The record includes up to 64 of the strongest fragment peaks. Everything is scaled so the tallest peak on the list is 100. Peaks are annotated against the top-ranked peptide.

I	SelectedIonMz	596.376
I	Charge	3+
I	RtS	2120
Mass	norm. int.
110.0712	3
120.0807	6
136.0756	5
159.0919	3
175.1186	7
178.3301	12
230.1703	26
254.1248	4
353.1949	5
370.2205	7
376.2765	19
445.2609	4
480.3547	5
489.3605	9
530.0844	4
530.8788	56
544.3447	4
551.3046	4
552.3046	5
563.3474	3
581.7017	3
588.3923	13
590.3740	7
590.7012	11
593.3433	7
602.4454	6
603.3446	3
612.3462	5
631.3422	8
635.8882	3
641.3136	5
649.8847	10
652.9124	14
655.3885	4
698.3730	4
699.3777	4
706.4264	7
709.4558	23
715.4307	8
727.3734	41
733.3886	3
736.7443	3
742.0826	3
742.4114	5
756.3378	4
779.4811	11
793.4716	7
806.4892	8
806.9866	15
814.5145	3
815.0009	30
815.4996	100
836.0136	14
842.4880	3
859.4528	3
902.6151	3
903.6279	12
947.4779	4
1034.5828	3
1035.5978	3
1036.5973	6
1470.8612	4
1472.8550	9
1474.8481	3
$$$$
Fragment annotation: 230.1703 (intact tag), 353.1949 (b(4)-17), 370.2205 (b(4)), 376.2765 (y(1)), 480.3547 (y(4)(2+)), 489.3605 (y(2)), 530.8788 (y(5)(2+)), 544.3447 (y(10)(3+)), 588.3923 (y(6)(2+)), 590.3740 (parent-18(3+)), 590.7012 (parent-17(3+)), 593.3433 (b(9)(2+)), 602.4454 (y(3)), 612.3462 (b(6)), 649.8847 (b(10)(2+)), 652.9124 (y(7)(2+)), 699.3777 (a(7)), 706.4264 (b(11)(2+)), 709.4558 (y(8)(2+)), 727.3734 (b(7)), 836.0136 (y(11)-17(2+))
Plausible peptides:
1. VGGRLEDTK[TMT6plex]LIK[TMT6plex] 99%
Modified residues: a TMT 6/10/11-plex tag on K9 and a TMT 6/10/11-plex tag on K12; Elemental formula: C74[13C]8H145N19[15N]2O22; Theoretical neutral mass: 1786.1082 Da; Bond coverage: 9 of 11; Protein: T-complex protein 1 subunit epsilon (CCT5, P48643); Position in protein: 215-226; Protein's organism: Homo sapiens; Observed mass: 1786.106 Da

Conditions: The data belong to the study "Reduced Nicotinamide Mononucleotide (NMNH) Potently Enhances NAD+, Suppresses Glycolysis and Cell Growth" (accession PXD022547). Source species: Homo sapiens. Experimental condition: material: cultured cells. The protein sample was treated with trypsin for digestion. Mass spectrometer Orbitrap Fusion Lumos, fragmentation HCD.